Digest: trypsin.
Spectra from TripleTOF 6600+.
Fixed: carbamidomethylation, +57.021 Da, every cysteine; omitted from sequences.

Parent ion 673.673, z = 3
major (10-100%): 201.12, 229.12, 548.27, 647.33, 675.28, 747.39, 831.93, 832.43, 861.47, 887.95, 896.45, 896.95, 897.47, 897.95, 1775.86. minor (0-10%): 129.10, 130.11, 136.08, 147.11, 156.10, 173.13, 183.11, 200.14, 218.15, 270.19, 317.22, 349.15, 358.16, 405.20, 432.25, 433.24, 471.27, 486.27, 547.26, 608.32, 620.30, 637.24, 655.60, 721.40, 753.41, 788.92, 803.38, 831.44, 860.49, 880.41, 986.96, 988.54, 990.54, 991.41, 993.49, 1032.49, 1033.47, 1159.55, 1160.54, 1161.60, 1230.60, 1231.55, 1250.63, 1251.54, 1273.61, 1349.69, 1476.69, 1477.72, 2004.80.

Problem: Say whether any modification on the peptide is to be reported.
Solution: None to report.

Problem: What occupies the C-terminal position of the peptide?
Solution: Lysine, written K.

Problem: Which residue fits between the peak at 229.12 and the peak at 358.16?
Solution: A residue mass of 129.04, that of glutamate (E), matches the observed gap of 129.04.

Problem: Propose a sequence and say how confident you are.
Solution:
* DIESARPFDQLTVDDVAK (0.99)

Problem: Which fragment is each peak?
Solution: 129.10 y1-H2O, 147.11 y1, 200.14 y2-H2O, 201.12 a2, 218.15 y2, 229.12 b2, 317.22 y3, 358.16 b3, 432.25 y4, 747.39 y7, 831.44 y15(2+), 988.54 y9, 1159.55 b10, 1250.63 y11

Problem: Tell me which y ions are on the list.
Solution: y1, y2, y3, y4, y7, y9, y11 and y15.

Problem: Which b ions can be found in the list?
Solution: b2, b3 and b10.

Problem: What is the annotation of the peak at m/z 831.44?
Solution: At m/z 831.44 the ion is y15(2+), which denotes the last 15 residues (SARPFDQLTVDDVAK), charge 2+.